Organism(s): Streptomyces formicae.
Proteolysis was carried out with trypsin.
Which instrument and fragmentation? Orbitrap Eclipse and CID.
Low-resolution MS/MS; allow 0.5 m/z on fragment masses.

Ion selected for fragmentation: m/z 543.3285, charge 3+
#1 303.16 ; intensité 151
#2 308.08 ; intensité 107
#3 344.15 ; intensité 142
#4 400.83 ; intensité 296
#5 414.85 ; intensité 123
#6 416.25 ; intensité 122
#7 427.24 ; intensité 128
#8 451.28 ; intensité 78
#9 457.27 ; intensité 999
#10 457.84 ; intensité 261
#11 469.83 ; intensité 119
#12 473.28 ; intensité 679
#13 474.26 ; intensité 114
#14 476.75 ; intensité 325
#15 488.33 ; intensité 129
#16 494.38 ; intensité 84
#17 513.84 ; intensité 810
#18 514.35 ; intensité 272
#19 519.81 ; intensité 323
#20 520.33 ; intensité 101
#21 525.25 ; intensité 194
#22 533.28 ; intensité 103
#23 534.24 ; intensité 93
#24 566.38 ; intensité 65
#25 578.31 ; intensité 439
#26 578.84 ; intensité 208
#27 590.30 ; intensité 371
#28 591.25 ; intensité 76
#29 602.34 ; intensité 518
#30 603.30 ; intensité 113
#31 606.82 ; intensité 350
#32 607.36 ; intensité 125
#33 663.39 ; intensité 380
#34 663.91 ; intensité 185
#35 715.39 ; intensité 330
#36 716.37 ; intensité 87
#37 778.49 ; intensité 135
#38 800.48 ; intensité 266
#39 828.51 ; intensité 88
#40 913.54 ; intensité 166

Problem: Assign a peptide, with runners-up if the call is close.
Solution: [TMTpro]-DVAPLLLEGLQR
Estimated confidence: very strong, 99%
Competing matches: none

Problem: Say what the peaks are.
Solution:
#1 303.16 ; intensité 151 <y2>
#2 308.08 ; intensité 107 <n/a>
#3 344.15 ; intensité 142 <n/a>
#4 400.83 ; intensité 296 <n/a>
#5 414.85 ; intensité 123 <y7^2>
#6 416.25 ; intensité 122 <y3>
#7 427.24 ; intensité 128 <n/a>
#8 451.28 ; intensité 78 <n/a>
#9 457.27 ; intensité 999 <b6^2>
#10 457.84 ; intensité 261 <n/a>
#11 469.83 ; intensité 119 <n/a>
#12 473.28 ; intensité 679 <y4>
#13 474.26 ; intensité 114 <y4+i>
#14 476.75 ; intensité 325 <n/a>
#15 488.33 ; intensité 129 <n/a>
#16 494.38 ; intensité 84 <n/a>
#17 513.84 ; intensité 810 <b7^2>
#18 514.35 ; intensité 272 <n/a>
#19 519.81 ; intensité 323 <y9^2>
#20 520.33 ; intensité 101 <n/a>
#21 525.25 ; intensité 194 <n/a>
#22 533.28 ; intensité 103 <n/a>
#23 534.24 ; intensité 93 <n/a>
#24 566.38 ; intensité 65 <n/a>
#25 578.31 ; intensité 439 <b8^2>
#26 578.84 ; intensité 208 <n/a>
#27 590.30 ; intensité 371 <b3>
#28 591.25 ; intensité 76 <b3+i>
#29 602.34 ; intensité 518 <y5>
#30 603.30 ; intensité 113 <y5+i>
#31 606.82 ; intensité 350 <b9^2>
#32 607.36 ; intensité 125 <n/a>
#33 663.39 ; intensité 380 <b10^2>
#34 663.91 ; intensité 185 <n/a>
#35 715.39 ; intensité 330 <y6>
#36 716.37 ; intensité 87 <y6+i>
#37 778.49 ; intensité 135 <n/a>
#38 800.48 ; intensité 266 <b5>
#39 828.51 ; intensité 88 <y7>
#40 913.54 ; intensité 166 <b6>